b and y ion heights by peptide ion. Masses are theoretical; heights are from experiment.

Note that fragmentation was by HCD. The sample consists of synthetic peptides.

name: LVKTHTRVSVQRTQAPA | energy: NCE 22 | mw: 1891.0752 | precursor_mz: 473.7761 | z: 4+
# peak_mz,RA,Annotation
187.11,18,y2
213.16,1,b2
258.14,1,y3
290.18,1,b5 2+
374.56,1,b10 3+
469.28,4,b12 3+
545.65,9,b14 3+
560.65,6,y15 3+
569.33,100,b15 3+
593.67,4,y16 3+
643.35,1,y6
657.37,1,y12 2+
771.41,1,y7
776.42,1,y14 2+
817.98,1,b14 2+
END

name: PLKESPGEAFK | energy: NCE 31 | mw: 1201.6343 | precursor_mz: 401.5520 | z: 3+
# peak_mz,RA,Annotation
147.11,99,y1
183.11,9,y3 2+
211.14,29,b2
278.16,15,b5 2+
294.18,54,y2
324.67,99,y6 2+
326.69,9,b6 2+
339.24,15,b3
365.22,49,y3
419.72,13,b8 2+
455.24,17,b9 2+
468.28,14,b4
494.26,22,y4
496.76,40,y9 2+
551.28,100,y5
553.30,35,y10 2+
555.31,41,b5
648.34,81,y6
735.37,24,y7
864.41,33,y8
909.47,12,b9
END

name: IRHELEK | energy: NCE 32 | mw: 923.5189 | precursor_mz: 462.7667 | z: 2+
# peak_mz,RA,Annotation
147.11,100,y1
276.16,9,y2
389.71,14,b6 2+
407.25,11,b3
536.29,33,b4
649.38,40,b5
778.42,57,b6
END